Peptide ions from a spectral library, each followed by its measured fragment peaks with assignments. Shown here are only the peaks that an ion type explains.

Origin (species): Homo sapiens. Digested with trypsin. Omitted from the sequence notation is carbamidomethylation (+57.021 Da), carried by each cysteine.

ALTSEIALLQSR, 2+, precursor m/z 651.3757
```text
318.13 [11] = TSE internal,
373.18 [9] = y3-NH3,
390.21 [35] = y3,
401.20 [6] = SEIA internal,
431.22 [10] = LTSE internal,
484.24 [27] = b5-H2O,
486.26 [4] = y4-NH3,
502.25 [20] = b5,
503.30 [54] = y4,
597.33 [11] = b6-H2O,
606.85 [11] = y11-H2O++,
616.38 [56] = y5,
642.38 [9] = parent-H2O++,
668.37 [13] = b7-H2O,
670.39 [4] = y6-NH3,
686.37 [10] = b7,
687.42 [100] = y6,
800.50 [41] = y7,
929.54 [30] = y8,
1016.57 [57] = y9,
1117.62 [52] = y10
```
How sure: firm, 99%